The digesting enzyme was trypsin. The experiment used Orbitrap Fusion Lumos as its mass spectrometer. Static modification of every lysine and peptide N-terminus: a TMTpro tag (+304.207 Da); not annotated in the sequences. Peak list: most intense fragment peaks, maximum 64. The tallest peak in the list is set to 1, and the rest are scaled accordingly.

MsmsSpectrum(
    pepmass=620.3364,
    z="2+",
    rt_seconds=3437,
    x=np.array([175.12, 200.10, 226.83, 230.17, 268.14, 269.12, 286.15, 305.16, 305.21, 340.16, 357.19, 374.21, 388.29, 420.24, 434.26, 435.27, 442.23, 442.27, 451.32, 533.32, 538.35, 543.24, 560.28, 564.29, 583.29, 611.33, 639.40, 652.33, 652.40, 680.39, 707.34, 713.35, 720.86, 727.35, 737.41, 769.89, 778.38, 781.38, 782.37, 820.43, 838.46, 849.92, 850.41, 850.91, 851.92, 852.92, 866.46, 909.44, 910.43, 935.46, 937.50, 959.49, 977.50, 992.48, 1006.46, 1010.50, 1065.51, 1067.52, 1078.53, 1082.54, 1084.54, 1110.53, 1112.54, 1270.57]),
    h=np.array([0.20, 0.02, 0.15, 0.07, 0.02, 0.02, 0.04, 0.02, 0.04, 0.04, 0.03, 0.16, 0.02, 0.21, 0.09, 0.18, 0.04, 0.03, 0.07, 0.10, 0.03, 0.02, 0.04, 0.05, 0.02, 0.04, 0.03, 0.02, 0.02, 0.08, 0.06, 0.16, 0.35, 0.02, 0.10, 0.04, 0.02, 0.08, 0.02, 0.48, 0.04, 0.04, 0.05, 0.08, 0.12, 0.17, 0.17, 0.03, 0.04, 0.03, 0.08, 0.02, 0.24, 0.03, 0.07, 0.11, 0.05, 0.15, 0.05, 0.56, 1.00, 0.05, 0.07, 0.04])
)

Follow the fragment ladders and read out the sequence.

The precursor's neutral mass is 1238.658 Da, given m/z 620.3364 and charge 2+.

The y-ion series, read from the C-terminus, with a start of 19.018 (water plus a proton):
y1 175.12: +156.10 = R
y3 374.21: +199.09 = a mass that would fit A + Q
y? 560.28: +186.07 = a mass that would fit W, or A + D, or E + G
y? 707.34: +147.06 = F
y? 820.43: +113.09 = L/I
End of the y ladder to MH+: 419.24 = D with the terminal +304.21

b series, read from the N-terminus, beginning at a proton (1.007):
b1 420.24: +419.23 = D with the terminal +304.21
b2 533.32: +113.08 = L/I
b3 680.39: +147.07 = F
b4 737.41: +57.02 = G
b5 866.46: +129.05 = E
b6 937.50: +71.04 = A
Last b ion to MH+ minus water: 284.15 = a mass that would fit Q + R

From b 937.50, y 175.12 and the neutral mass: 128.05 = Q

Match = DLFGEAQR, mass (calc.) = 1238.658 Da. The masses do not tell L from I, so that choice is not read from the ladders.

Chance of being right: 99%
Annotated peaks:
  175.12 y_1
  286.15 y_2-17
  305.21 tag ion
  357.19 y_3-17
  374.21 y_3
  420.24 b_1
  533.32 b_2
  543.24 y_5-17
  560.28 y_5
  611.33 parent-18^2
  652.40 a_3
  680.39 b_3
  707.34 y_6
  737.41 b_4
  820.43 y_7
  838.46 a_5
  866.46 b_5
  937.50 b_6